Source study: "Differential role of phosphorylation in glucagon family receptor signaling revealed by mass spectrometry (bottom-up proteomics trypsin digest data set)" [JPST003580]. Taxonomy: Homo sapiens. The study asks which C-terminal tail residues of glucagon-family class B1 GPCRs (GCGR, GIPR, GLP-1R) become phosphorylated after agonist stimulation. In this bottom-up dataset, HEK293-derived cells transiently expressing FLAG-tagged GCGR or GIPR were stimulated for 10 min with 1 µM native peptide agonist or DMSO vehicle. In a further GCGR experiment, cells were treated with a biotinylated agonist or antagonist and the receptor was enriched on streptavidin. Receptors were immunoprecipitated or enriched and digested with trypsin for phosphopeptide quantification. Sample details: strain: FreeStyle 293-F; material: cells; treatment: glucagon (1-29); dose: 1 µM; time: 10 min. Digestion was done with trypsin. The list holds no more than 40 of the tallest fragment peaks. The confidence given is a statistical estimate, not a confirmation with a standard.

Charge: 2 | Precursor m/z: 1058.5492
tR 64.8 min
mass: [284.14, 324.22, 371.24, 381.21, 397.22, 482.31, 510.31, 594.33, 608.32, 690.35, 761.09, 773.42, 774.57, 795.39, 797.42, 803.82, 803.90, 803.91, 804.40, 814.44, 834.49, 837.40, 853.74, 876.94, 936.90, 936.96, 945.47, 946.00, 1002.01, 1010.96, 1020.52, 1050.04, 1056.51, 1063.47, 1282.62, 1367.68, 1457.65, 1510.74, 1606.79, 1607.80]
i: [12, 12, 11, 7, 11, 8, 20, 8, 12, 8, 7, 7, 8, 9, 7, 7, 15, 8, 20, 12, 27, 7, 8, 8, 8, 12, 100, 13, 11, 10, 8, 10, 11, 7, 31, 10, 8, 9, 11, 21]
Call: LLPWPNLPENEQQWPVR [0.90]
Precursor mass error: -3.0 ppm; Bonds covered: 7 of 16; From protein: Exportin-6 (XPO6, Q96QU8); Species: Homo sapiens; Observed mass: 2115.084 Da
Fragment annotation:
mz,ion
284.14,int(PW)
324.22,b3+
371.24,y3+
397.22,int(LPW)
482.31,a4+
510.31,b4+
608.32,int(PWPNL)
795.39,y13-NH3++
803.90,y13++
804.40,y13++ isotope
834.49,b7+
936.96,y15-NH3++
945.47,y15++
1002.01,y16++
1050.04,precursor-NH3++
1056.51,y8+
1282.62,y10+
1606.79,y13+
1607.80,y13+ isotope